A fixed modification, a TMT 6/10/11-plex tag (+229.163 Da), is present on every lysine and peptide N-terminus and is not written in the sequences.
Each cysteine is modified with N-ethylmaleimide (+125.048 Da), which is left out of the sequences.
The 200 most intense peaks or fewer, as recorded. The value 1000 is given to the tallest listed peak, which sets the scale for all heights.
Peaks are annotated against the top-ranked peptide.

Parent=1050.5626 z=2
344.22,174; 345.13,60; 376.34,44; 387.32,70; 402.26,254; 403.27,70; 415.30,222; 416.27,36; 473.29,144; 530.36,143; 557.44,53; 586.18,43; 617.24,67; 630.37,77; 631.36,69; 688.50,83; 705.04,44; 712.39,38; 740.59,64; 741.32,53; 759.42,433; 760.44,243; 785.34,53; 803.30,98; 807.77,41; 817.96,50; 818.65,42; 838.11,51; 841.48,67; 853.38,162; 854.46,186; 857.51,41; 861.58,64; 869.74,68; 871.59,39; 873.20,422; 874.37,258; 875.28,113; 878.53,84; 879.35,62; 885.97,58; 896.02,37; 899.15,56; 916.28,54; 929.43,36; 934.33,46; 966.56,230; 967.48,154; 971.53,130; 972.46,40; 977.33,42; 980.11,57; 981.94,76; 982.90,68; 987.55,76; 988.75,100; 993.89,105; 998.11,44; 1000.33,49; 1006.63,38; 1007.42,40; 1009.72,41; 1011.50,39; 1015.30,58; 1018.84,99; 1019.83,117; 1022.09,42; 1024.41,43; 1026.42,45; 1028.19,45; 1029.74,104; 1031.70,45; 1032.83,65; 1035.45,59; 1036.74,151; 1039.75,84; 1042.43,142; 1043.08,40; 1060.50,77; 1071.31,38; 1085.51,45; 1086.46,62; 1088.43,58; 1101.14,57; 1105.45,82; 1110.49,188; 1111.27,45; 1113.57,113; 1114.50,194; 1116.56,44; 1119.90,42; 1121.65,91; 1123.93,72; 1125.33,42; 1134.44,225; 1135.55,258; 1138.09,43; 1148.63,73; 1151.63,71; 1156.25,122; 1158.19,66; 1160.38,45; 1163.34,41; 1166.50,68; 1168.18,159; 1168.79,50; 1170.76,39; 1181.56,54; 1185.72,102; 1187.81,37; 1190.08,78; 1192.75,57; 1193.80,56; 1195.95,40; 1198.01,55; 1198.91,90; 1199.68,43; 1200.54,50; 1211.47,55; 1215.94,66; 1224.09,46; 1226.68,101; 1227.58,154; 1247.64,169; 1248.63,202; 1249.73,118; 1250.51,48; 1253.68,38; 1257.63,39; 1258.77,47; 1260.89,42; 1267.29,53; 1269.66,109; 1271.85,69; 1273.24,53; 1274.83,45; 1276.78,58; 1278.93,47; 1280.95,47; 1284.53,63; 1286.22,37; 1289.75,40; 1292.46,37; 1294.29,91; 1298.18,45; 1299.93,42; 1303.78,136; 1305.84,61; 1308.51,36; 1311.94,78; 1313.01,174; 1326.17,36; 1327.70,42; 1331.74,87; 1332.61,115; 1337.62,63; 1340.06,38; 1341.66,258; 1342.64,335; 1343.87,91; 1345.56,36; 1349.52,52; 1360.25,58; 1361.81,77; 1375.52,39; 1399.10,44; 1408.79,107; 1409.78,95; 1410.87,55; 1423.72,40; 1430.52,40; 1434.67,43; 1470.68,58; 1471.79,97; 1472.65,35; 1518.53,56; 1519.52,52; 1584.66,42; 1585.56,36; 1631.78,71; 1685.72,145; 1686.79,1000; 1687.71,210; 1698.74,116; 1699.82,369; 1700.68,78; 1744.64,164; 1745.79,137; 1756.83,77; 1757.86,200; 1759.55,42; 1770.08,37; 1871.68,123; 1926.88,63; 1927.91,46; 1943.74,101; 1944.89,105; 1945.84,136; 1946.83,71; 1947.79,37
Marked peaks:
402.26,y4
630.37,y6
759.42,y7
874.37,y8
987.55,y9
1134.44,y10
1247.64,y11
1685.72,y14
1756.83,y15
344.22,b1
415.30,b2
853.38,b5
966.56,b6
1113.57,b7
1226.68,b8
1341.66,b9
1470.68,b10
1698.74,b12
1116.56,y10-H2O
387.32,a2
712.39,a4
403.27,y4 M+1
416.27,b2 M+1
760.44,y7 M+1
875.28,y8 M+1
967.48,b6 M+1
Best candidate: NAPCILFIDEIDAVGR, 0.99
Calculated mass: 2099.0924 Da
Precursor mass error: +8.7 ppm
Intensity explained: 21%
Cleavages seen: 9 of 15
Order taken from the database: P3-I5, I11-D12, A13-R16

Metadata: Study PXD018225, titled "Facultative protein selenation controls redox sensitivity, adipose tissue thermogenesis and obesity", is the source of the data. Sampled organism(s): Mus musculus. The digest was prepared with trypsin. These are CID spectra acquired on LTQ Orbitrap Velos. The fragment scans are low resolution (about ±0.5 m/z).